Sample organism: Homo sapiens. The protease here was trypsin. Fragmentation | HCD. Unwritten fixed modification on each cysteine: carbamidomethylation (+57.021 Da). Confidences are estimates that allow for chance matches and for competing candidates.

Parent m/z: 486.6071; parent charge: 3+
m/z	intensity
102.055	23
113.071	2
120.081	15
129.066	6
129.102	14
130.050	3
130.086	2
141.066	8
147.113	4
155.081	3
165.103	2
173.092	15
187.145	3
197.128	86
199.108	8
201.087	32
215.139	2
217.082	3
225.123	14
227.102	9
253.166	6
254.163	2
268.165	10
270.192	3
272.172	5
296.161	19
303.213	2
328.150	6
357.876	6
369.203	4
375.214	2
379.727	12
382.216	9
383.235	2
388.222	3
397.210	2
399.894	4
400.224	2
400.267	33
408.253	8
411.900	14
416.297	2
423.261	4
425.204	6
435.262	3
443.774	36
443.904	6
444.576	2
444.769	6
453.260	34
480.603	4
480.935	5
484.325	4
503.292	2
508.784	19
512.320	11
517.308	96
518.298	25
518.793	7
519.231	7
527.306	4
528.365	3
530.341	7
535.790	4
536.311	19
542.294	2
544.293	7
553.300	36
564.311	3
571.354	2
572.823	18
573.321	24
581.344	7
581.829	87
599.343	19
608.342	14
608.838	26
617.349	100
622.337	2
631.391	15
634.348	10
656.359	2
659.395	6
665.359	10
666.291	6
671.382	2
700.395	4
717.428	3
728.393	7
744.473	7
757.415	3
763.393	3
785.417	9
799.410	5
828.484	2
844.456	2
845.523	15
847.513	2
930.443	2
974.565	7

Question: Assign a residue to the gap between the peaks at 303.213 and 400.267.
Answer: Here the gap is 97.054, a match for proline (P) with its residue mass of 97.053.

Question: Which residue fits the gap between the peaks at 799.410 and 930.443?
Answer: The observed gap, 131.033, agrees with the residue mass of methionine (M), 131.040.

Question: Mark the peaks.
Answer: 147.113: y1 | 303.213: y2 | 400.267: y3 | 528.365: y4 | 408.253: y6++ | 443.774: y7++ | 517.308: y8++ | 581.829: y9++ | 388.222: y9+++ | 617.349: y10++ | 411.900: y10+++ | 225.123: b2 | 296.161: b3 | 425.204: b4 | 799.410: b7 | 930.443: b8 | 656.359: b11++ | 129.102: y1-H2O | 130.086: y1-NH3 | 435.262: y7-NH3++ | 572.823: y9-H2O++ | 573.321: y9-NH3++ | 608.342: y10-H2O++ | 608.838: y10-NH3++ | 197.128: a2 | 268.165: a3 | 397.210: a4 | 480.603: parent-H2O+++ | 480.935: parent-NH3+++ | 173.092: internal-AE-CO | 201.087: internal-AE | 254.163: internal-PR | 375.214: internal-FAR | 102.055: imm E | 120.081: imm F

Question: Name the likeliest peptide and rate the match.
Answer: [-17.0265]-QLAEFARMKPRK (99%)